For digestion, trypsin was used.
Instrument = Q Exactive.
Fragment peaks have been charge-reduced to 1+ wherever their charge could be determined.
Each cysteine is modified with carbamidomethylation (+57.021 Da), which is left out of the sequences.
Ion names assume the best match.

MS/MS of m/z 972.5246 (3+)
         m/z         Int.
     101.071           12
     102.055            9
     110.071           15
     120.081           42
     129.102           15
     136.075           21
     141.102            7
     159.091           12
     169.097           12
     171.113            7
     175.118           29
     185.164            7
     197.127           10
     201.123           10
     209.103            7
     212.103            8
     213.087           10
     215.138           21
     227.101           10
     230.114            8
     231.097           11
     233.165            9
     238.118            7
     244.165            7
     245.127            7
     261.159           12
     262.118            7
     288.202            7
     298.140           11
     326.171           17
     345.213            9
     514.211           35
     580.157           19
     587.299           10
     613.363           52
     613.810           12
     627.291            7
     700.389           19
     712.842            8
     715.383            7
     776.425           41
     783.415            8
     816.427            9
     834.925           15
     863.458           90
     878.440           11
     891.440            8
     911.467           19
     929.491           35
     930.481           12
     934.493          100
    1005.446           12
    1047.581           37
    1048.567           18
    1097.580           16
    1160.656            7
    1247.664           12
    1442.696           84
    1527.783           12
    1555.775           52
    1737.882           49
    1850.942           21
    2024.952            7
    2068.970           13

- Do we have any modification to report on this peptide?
  The answer is no.

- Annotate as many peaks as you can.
  175.118	y1 +R
288.202	y2 +L
613.363	y5 +PEV
776.425	y6 +Y
863.458	y7 +S
934.493	y8 +A
1047.581	y9 +L
1160.656	y10 +L
209.103	b2 +AH
587.299	b5 +QHL
700.389	b6 +L
929.491	b8 +TQ
1097.580	b10 +PA
613.810	b11++ +E
1442.696	b13 +TD
1555.775	b14 +L
834.925	b15++ +L
878.440	b16++ +S
783.415	b7-H2O
712.842	b13-H2O++
1737.882	b16-H2O
1527.783	a14
141.102	int. PA-CO
169.097	int. PA
197.127	int. LT-H2O
201.123	int. LS
212.103	int. TQ-H2O
213.087	int. ET-H2O
215.138	int. LT
227.101	int. PE
230.114	int. TQ
231.097	int. ET
298.140	int. PAE
326.171	int. PEV
514.211	int. PAETD
627.291	int. PAETDL
101.071	imm Q
102.055	imm E
110.071	imm H
136.075	imm Y

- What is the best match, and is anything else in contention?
  AHQHLLTQPAETDLLSLLASYPEVLR, 0.99

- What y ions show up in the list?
  y1, y2, y5, y6, y7, y8, y9 and y10.

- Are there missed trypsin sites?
  Missed sites: 0.

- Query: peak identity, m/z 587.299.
  m/z 587.299 corresponds to b5, i.e. the first 5 residues (AHQHL), charge 1+.